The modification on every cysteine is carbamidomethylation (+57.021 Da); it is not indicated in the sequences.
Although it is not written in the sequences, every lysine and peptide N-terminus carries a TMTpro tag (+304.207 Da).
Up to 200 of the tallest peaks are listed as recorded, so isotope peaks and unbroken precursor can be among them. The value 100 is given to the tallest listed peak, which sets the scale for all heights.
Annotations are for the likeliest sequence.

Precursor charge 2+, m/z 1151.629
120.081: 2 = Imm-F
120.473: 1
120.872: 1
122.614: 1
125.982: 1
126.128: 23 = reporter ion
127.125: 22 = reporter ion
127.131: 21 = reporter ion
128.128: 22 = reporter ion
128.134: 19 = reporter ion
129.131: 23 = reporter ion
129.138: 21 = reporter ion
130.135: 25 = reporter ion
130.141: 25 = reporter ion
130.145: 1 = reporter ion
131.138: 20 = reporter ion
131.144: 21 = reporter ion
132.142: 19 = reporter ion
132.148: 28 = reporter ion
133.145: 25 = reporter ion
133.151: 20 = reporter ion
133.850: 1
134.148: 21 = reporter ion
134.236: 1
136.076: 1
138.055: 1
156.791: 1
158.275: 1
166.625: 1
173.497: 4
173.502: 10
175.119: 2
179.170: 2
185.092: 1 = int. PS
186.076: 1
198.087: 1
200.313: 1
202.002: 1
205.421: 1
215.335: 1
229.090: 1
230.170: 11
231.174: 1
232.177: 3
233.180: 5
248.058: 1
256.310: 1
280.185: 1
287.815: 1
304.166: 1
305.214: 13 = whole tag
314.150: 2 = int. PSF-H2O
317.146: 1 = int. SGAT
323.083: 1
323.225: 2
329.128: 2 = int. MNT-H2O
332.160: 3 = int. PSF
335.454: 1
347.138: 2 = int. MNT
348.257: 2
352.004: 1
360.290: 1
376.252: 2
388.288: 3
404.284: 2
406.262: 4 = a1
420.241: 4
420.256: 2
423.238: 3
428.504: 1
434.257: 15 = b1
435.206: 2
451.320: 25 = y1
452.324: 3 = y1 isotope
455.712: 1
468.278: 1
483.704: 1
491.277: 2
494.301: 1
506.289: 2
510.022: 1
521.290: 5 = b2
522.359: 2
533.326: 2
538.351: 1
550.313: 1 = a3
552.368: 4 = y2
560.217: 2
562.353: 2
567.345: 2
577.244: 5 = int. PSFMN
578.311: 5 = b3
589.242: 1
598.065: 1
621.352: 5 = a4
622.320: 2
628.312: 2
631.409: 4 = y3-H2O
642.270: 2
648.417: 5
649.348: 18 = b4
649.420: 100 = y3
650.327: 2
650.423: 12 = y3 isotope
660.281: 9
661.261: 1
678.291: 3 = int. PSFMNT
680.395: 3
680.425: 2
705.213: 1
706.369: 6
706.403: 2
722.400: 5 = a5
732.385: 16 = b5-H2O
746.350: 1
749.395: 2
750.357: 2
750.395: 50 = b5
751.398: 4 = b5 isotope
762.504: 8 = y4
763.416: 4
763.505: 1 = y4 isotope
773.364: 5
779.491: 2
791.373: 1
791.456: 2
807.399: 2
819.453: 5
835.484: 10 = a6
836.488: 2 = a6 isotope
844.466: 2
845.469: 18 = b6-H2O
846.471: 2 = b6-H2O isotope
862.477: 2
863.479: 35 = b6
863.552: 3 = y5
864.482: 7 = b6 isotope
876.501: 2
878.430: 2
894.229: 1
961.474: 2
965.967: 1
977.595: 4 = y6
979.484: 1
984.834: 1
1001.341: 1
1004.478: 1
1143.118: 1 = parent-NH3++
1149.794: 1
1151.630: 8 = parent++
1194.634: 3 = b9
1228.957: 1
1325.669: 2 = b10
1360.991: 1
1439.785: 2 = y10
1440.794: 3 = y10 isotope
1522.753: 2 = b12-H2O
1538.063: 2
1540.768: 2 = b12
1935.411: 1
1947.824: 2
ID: ESGATIPSFMNTIPTK
Confidence: 99%
Other possibilities: none found
Formula: C90[13C]14H170N20[15N]4O31S
Calculated monoisotopic mass: 2301.2536 Da
Intensity explained: 79%
Bonds covered: 13 of 15
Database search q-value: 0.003
Observed mass: 2301.243 Da
Order not shown by the fragments: P7-F9
Probably mixed in: ADMGGAATICSAIVSAAK, 2+, precursor 1151.63. Ions: b2 491.277, y2 522.359, b3 622.320, y4 680.425, y5 779.491, b6 807.399, b7 878.430, b8 979.484

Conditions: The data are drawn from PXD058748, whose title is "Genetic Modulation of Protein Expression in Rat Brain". The biological material was derived from Rattus norvegicus. Recorded for this sample: material: whole brain. Proteolysis was carried out with trypsin. MS instrument: Orbitrap Fusion | fragmentation: HCD.